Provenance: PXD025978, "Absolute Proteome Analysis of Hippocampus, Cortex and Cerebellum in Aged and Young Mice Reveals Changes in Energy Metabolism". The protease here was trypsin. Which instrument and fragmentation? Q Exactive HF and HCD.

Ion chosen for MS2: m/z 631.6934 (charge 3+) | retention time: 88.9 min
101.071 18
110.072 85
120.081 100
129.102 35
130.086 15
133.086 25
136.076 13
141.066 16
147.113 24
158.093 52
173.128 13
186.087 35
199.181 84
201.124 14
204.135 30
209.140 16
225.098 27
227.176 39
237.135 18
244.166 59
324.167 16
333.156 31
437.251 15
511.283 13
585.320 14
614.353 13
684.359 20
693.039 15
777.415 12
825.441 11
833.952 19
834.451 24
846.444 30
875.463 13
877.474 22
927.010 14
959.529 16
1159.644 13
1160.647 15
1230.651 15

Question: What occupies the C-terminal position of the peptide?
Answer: Lysine, K.

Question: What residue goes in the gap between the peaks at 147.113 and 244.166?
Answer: The residue mass of proline (P) is 97.053, which matches the gap of 97.053.

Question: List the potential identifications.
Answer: LLISVHGGLQNFELQPK
Reliability: 99%

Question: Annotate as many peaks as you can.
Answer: {"imm. F": 120.081, "imm. H": 110.072, "a2": 199.181, "y2": 244.166, "b2": 227.176, "y1-H2O": 129.102, "y15(2+) M+1": 834.451, "y1": 147.113, "y12(2+)": 684.359, "y15(2+)": 833.952, "internal-VH": 237.135, "imm. Q": 101.071, "internal-SVH": 324.167, "internal-VH-CO": 209.140, "y1-NH3": 130.086, "internal-ISVH": 437.251, "y11": 1230.651, "internal-IS": 201.124, "internal-IS-CO": 173.128, "y5": 614.353, "y7": 875.463, "y14(2+)": 777.415}

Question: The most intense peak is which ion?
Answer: m/z 120.081 is due to imm. F, that is, the immonium ion of phenylalanine.